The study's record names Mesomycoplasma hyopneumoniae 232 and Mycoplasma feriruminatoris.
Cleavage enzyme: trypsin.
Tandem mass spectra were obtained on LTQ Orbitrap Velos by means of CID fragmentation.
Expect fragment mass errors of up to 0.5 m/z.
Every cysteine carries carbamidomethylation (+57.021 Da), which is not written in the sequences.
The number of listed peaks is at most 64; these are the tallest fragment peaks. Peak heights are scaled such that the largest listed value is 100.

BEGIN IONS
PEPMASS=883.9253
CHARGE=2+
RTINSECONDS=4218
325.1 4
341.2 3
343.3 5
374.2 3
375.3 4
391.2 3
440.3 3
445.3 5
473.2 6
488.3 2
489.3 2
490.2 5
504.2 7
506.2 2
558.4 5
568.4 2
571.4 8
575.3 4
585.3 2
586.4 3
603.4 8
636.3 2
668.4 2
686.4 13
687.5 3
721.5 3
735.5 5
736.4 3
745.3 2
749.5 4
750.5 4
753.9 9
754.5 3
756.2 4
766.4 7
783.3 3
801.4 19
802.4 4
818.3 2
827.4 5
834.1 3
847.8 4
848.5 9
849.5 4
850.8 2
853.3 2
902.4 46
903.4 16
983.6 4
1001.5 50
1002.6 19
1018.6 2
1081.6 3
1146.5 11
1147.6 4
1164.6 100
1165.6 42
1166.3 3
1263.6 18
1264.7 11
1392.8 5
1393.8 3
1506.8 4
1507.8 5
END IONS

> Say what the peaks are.
m/z 341.2: y3
m/z 440.3: y4
m/z 571.4: y5
m/z 686.4: y6
m/z 801.4: y7
m/z 902.4: y8
m/z 1001.5: y9
m/z 1164.6: y10
m/z 1263.6: y11
m/z 1392.8: y12
m/z 1506.8: y13
m/z 753.9: y13²⁺
m/z 827.4: y14²⁺
m/z 375.3: b3
m/z 504.2: b4
m/z 603.4: b5
m/z 766.4: b6
m/z 1081.6: b9
m/z 668.4: y6-H2O
m/z 783.3: y7-H2O
m/z 983.6: y9-H2O
m/z 1146.5: y10-H2O
m/z 585.3: b5-H2O
m/z 586.4: b5-NH3
m/z 749.5: b6-NH3
m/z 848.5: b7-NH3
m/z 575.3: a5
m/z 687.5: y6 M+1
m/z 802.4: y7 M+1
m/z 849.5: b7-NH3 M+1
m/z 903.4: y8 M+1
m/z 1002.6: y9 M+1
m/z 1165.6: y10 M+1
m/z 1264.7: y11 M+1
m/z 1393.8: y12 M+1
m/z 1507.8: y13 M+1

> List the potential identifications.
- IFNEVYVTDDMVGHK | 0.99